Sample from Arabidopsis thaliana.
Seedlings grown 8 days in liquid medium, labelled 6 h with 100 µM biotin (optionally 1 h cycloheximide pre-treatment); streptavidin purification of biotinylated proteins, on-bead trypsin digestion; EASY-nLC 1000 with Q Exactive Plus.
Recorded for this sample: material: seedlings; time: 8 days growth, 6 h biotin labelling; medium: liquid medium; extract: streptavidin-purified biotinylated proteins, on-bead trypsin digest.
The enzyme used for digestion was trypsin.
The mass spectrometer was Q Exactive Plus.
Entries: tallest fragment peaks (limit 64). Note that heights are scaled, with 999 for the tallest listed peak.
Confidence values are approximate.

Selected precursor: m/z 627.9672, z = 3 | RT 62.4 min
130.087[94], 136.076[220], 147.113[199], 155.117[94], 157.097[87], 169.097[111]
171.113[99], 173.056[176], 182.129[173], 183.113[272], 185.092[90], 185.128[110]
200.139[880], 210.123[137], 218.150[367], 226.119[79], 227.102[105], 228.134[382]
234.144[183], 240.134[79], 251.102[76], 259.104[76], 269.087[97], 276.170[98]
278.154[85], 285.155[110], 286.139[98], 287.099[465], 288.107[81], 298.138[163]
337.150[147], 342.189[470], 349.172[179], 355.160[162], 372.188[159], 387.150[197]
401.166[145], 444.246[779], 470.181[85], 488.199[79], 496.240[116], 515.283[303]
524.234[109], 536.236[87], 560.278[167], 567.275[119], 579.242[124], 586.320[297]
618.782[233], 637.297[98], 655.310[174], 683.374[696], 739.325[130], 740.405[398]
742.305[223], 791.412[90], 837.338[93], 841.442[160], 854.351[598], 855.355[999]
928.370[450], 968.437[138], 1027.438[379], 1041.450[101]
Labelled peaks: y1-17 = 130.09, immonium Y = 136.08, y1 = 147.11, y2-18 = 200.14, y2 = 218.15, GPA internal = 226.12, PAA internal = 240.13, b2 = 276.17, TPS internal = 286.14, APE internal = 298.14, y7^2 = 342.19, PSSD internal = 387.15, y4 = 444.25, PSSDT internal = 488.20, y5 = 515.28, y6 = 586.32, b5-18 = 637.30, b5 = 655.31, y7 = 683.37, y9 = 841.44, b9 = 1041.45
Likeliest peptide: FKDYTPSSDTGPAAPEAK, 99%
Modifications: none
Precursor mass error: +0.3 ppm
Matched intensity: 40%
Backbone bonds with an ion: 9 of 17
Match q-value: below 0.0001
Neutral mass: 1880.880 Da
Residues the ladder does not order: F1-K2, D3-T5, P6-D9, T10-G11, P15-E16